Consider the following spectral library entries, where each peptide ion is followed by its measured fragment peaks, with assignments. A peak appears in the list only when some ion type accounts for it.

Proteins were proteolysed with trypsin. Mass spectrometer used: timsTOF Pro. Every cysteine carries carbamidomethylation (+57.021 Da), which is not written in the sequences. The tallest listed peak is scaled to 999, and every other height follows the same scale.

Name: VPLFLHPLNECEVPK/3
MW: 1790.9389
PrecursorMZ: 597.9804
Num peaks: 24
244.163 204 y2
358.210 585 int(PLF)
398.213 273 int(FLH)
454.224 331 int(PLNE)
471.289 170 int(PLFL)
543.261 355 y9^2+
602.778 147 y10-18^2+
608.350 999 int(PLFLH)
611.794 466 y10^2+
632.294 117 y5
668.332 231 y11^2+
679.423 170 a6
707.414 122 b6
741.865 422 y12^2+
743.298 526 int(PLNECE)
761.342 141 y6
798.409 447 y13^2+
798.906 665 y13^2+ M+1
846.926 264 y14^2+
857.369 117 y7-18
875.387 443 y7
988.466 300 y8
1085.520 994 y9
1222.571 179 y10
ID confidence: 0.99

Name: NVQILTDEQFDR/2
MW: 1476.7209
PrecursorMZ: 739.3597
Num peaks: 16
325.144 55 b3-17
342.173 237 b3
454.295 73 int(VQIL)
455.252 315 b4
512.235 103 y8^2+
565.260 60 y4
623.802 171 y10-18^2+
624.301 237 y10-18^2+ M+1
652.358 52 b6-17
694.306 73 y5
730.350 66 p-18^2+
809.334 192 y6
910.379 656 y7
1023.462 999 y8
1136.542 239 y9
1264.592 174 y10
ID confidence: 0.99